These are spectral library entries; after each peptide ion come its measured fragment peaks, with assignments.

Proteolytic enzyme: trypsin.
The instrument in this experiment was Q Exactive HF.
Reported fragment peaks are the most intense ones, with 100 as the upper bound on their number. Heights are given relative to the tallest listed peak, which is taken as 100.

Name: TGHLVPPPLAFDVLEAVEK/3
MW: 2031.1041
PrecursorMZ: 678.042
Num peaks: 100
143.118 3 internal-AV-CO
147.113 8 y1
171.113 3 internal-AV
183.149 3 internal-PL-CO
185.164 4 internal-LV-CO
187.108 5 internal-DV-CO
191.118 9 internal-AF-CO
195.113 3 internal-PP
201.087 4 internal-EA
201.123 2 internal-VE-CO
211.144 3 internal-PL
213.160 5 internal-LV
215.102 3 internal-DV
215.138 2 internal-LE-CO
217.097 3
219.112 6 internal-AF
229.118 3 internal-VE
235.107 3 internal-FD-CO
240.134 4
243.134 8 internal-LE
251.149 2 internal-HL
253.639 7
258.145 12 y2-H2O
263.103 10 internal-FD
276.155 12 y2
282.180 4 internal-PLA
289.176 12
296.134 11 b3
300.153 4 internal-EAV
302.165 21
303.093 3
303.674 18
308.196 3 internal-PPL
314.170 12 internal-LEA
328.186 3 internal-DVL
334.139 11 internal-AFD
337.703 19
342.201 3 internal-VLE
342.694 4 b7-H2O(2+)
350.692 8
351.699 100 b7(2+)
362.170 5 internal-FDV
375.222 10 y3
377.255 5
379.233 4 internal-PPLA
381.225 4 a4
385.244 3
386.218 4
393.188 5
399.222 2
400.226 29 b8(2+)
405.251 15 internal-PPPL
407.235 3
409.218 17 b4
413.238 6 internal-VLEA
429.196 3 internal-EAVE
433.207 4 internal-AFDV
442.752 4
446.260 20 y4
448.292 4
456.771 6 b9(2+)
457.220 5
476.286 13 internal-PPPLA
480.290 5 a5
490.233 6
492.290 5 b10(2+)
506.271 12
508.287 40 b5
528.265 11
544.271 3
557.292 4 y5-H2O
575.301 17 y5
577.343 3 a6
587.313 4
603.323 9
604.318 4
605.339 37 b6
627.333 3
641.326 5 internal-PPLAFD
657.319 2
675.327 6
688.386 26 y6
700.372 3
702.389 8 b7
738.385 11
746.371 3
763.373 2
787.456 18 y7
834.410 3
884.490 2
885.469 2
902.481 20 y8
912.536 4 b9
981.476 2
983.569 6 b10
1049.545 13 y9
1120.587 11 y10
1233.669 3 y11
1330.723 2 y12
1331.717 3 y12 M+1
Estimated probability: 0.99

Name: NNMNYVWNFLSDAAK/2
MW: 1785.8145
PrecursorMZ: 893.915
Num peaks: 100
129.102 15 y1-H2O
130.086 10 y1-NH3
136.075 20 Y immonium
142.061 5
147.113 16 y1
159.091 12 W immonium
167.045 7
169.133 4
170.056 4
175.118 5
183.149 4
184.071 32
187.071 3 internal-DA
195.040 14
197.128 5
200.139 4 y2-H2O
201.098 10 a2
201.122 5 y2-NH3
211.082 4 b2-H2O
211.143 5
212.066 40 b2-NH3
215.139 5
218.095 5 internal-NM-CO
218.150 15 y2
229.065 6
229.093 100 b2
229.117 4
234.123 4 internal-NF-CO
235.143 4
246.090 19 internal-NM
250.118 7 internal-NY-CO
254.148 4
261.159 5 internal-FL
262.118 6 internal-NF
274.104 6 internal-SDA
278.113 11 internal-NY
283.139 4
284.101 4
289.186 21 y3
298.084 5
301.129 15 internal-WN
325.096 6
326.079 12
342.119 5 b3-H2O
343.105 24 b3-NH3
345.140 5 internal-SDAA
347.134 4
360.133 39 b3
370.116 6
375.203 8 internal-NFL
377.182 11 internal-NYV
387.185 4 y4-NH3
395.111 5
397.170 5
400.198 8 internal-VWN
404.215 18 y4
409.153 12 internal-MNY
412.125 7
429.154 6
440.122 13
446.185 4
448.198 16 internal-WNF
457.149 21 b4-NH3
463.211 5
474.173 14 b4
491.246 49 y5
508.218 4 internal-MNYV
516.251 5
547.265 5 internal-VWNF
558.166 5
560.221 4
561.275 4
563.261 5 internal-NYVW
575.187 5
577.260 5
592.217 10
603.183 7
604.331 27 y6
620.210 16 b5-NH3
631.283 6
637.238 17 b5
648.304 4
657.234 4
674.250 6
702.268 4
710.324 4
719.277 6 b6-NH3
746.314 4
751.397 26 y7
807.347 4
848.419 5 y8-NH3
865.440 37 y8
905.385 3
1034.495 5 y9-NH3
1051.518 64 y9
1077.551 8
1150.587 30 y10
1313.642 13 y11
1351.708 4
1427.684 10 y12
Estimated probability: 0.99

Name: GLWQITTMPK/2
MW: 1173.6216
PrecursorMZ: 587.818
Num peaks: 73
84.045 2 Q-NH3 immonium
84.081 4 K-NH3 immonium
86.097 22 L/I immonium
101.071 3 Q immonium
101.108 2 K immonium
104.053 3 M immonium
110.071 2
120.081 13
129.102 8 y1-H2O
130.065 3
130.085 2 y1-NH3
132.081 6
136.075 2
141.102 2
143.118 34 a2
147.113 9 y1
159.091 100 W immonium
170.060 26
171.112 6 b2
185.092 1
187.086 10
187.144 1
197.128 1
204.113 10
210.708 2
214.155 2 internal-QI-CO
226.155 10 y2-H2O
233.165 6
242.149 2 internal-QI
244.165 59 y2
280.165 2
287.150 1 internal-WQ-CO
298.118 13
298.175 6
299.174 2
300.171 1 internal-LW
315.145 17 internal-WQ
316.135 2
316.182 2
339.180 1 b3-H2O
357.191 4 b3
374.216 1
375.206 9 y3
383.202 2
391.193 2
400.720 2 y7-H2O(2+)
408.224 1
409.207 4
426.233 4
427.220 3
428.229 3 internal-LWQ
429.217 2
436.230 2
444.244 2 internal-QITT
454.212 2
471.740 1
476.253 6 y4
485.251 2 b4
485.739 4
494.248 1 y8-NH3(2+)
499.288 2
539.263 1
540.252 1
557.274 3
575.281 1
577.300 16 y5
690.385 19 y6
698.330 1
800.427 2 b7
801.417 15 y7-NH3
818.442 11 y7
915.401 4
1004.519 4 y8
Estimated probability: 0.99

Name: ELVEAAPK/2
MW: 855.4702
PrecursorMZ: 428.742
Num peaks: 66
70.066 20 P immonium
72.081 100 V immonium
73.047 1
74.061 6
79.314 1
84.045 9 E-H2O immonium
84.081 17 K-NH3 immonium
84.105 1
86.097 39 L/I immonium
88.039 1
91.058 8
98.985 7
102.055 11 a1
104.053 1
110.072 2
120.081 6
129.066 5
129.102 17 y1-H2O
130.086 8 y1-NH3
136.076 17
136.421 1
141.065 3
141.102 2 internal-AP-CO
143.118 2
147.113 18 y1
149.044 2
163.481 1
167.055 5
169.097 2 internal-AP
169.134 2
175.119 7
185.164 7 internal-LV-CO
186.512 1
187.144 8
188.144 2
197.128 20
201.086 2 internal-EA
201.124 8 internal-VE-CO
208.955 1
211.696 3
211.719 2
213.160 2 internal-LV
215.139 34 a2
225.123 3 b2-H2O
226.118 2
226.155 11 y2-H2O
229.117 8 internal-VE
243.133 5 b2
244.165 73 y2
275.206 1
287.706 1
296.195 3
297.194 1 y3-H2O
300.155 5 internal-VEA
303.213 2
306.090 1
315.203 14 y3
324.191 3 b3-H2O
341.017 2
359.028 23
371.196 2
386.239 16 y4
453.228 2
497.273 9 y5-H2O
515.283 18 y5
614.351 11 y6
Estimated probability: 0.99

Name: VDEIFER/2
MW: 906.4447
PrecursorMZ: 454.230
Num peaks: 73
69.071 2
70.066 6
72.081 100 V immonium
74.061 4
84.045 3 E-H2O immonium
84.081 5
86.061 4
86.097 60 L/I immonium
88.040 1 D immonium
101.071 5
102.055 6 E immonium
104.053 12
112.087 2 R-NH3 immonium
113.071 5
116.071 1
120.081 15 F immonium
129.102 6
130.087 5
131.081 6
136.076 11
141.066 3
143.118 6
147.113 7
158.092 3 y1-NH3
159.077 6
169.097 12
169.133 3
171.113 2
175.119 23 y1
177.102 2
183.113 2
185.164 2
187.089 1
187.107 17 a2
187.144 4
197.129 3
201.123 2
215.103 20 b2
215.138 4 internal-EI-CO
217.082 2 internal-DE-CO
226.118 2
226.154 2
233.165 4 internal-IF-CO
243.109 4
243.134 2 internal-EI
245.077 9 internal-DE
246.181 3
249.123 3 internal-FE-CO
249.160 3
254.149 2
260.197 2
261.158 3 internal-IF
262.119 3
262.151 2
269.125 2
277.119 3 internal-FE
287.134 4 y2-NH3
304.161 4 y2
344.145 5 b3
357.213 1
358.162 3 internal-DEI
358.209 3
390.176 4
416.192 2
434.203 5 y3-NH3
451.229 15 y3
488.279 4
564.313 12 y4
635.351 6
675.346 3 y5-H2O
676.340 2
693.356 15 y5
808.385 10 y6
Estimated probability: 0.99